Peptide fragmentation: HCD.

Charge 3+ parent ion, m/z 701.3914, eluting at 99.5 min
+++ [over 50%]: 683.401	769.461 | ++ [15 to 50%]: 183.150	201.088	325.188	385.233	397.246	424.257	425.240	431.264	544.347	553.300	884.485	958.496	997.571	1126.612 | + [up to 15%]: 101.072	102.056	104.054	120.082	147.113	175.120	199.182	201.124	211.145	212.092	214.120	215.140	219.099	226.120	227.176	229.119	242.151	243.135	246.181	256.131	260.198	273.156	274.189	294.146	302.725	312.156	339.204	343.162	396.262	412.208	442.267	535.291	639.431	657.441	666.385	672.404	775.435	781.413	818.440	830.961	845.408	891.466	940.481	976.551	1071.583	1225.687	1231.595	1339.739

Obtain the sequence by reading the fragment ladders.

The precursor at m/z 701.3914 with charge 3+ has a neutral mass of 2101.152 Da.

y ladder, starting at 19.018 for water plus a proton, read from the C-terminus:
y1 147.113: +128.095 = K
y2 246.181: +99.068 = V
y4 431.264: +185.083 = a mass that would fit A + N, or G + Q
y5 544.347: +113.083 = L/I
y6 672.404: +128.057 = Q
y7 769.461: +97.057 = P
y8 884.485: +115.024 = D
y9 997.571: +113.086 = L/I
y10 1126.612: +129.041 = E
y11 1225.687: +99.075 = V
y12 1339.739: +114.052 = N
Step from the final y ion to the whole peptide (MH+): 762.42 = unidentified residues

Series: b; read from: N-terminus; start: a proton (1.007):
b ion 312.156: +311.149 = unidentified residues
b ion 425.240: +113.084 = L/I
b ion 553.300: +128.060 = Q
b ion 976.551: +423.251 = unidentified residues

Given the precursor mass, the b ion at 553.300 and the y ion at 1339.739 break bonds that are 210.13 apart: a mass that would fit L/I + P

Putting the steps together: <gap 311.149>LQ<gap 210.13>NVELDPQL<gap 185.083>VK. This is not a full sequence. L stands for leucine or isoleucine, which have the same mass.

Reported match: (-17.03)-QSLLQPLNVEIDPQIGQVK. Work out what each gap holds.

311.149 Da is (-17.03)-QSL, whose residues add up to 311.148.
210.13 Da is PL, whose residues add up to 210.137.
185.083 Da is GQ, whose residues add up to 185.080.
The peptide's calculated mass is 2101.142 Da.

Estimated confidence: almost certain, 99%
Annotation: 101.072 Imm-Q; 102.056 Imm-E; 147.113 y_1; 183.150 int PL-CO; 199.182 int LL-CO; 201.124 int SL; 211.145 int PL; 214.120 int NV; 215.140 int EI-CO; 226.120 int QP; 227.176 int LL; 229.119 int VE; 242.151 int LQ; 243.135 int EI; 246.181 y_2; 294.146 b_3-H2O; 312.156 b_3; 325.188 int PLN; 339.204 int LQP; 343.162 int NVE; 385.233 y_7^2+; 397.246 a_4; 424.257 int PLNV; 425.240 b_4; 431.264 y_4; 442.267 int SLLQ; 535.291 b_5-H2O; 544.347 y_5; 553.300 b_5; 666.385 int PLNVEI; 672.404 y_6; 769.461 y_7; 775.435 y_14^2+; 884.485 y_8; 976.551 b_9; 997.571 y_9; 1126.612 y_10; 1225.687 y_11; 1339.739 y_12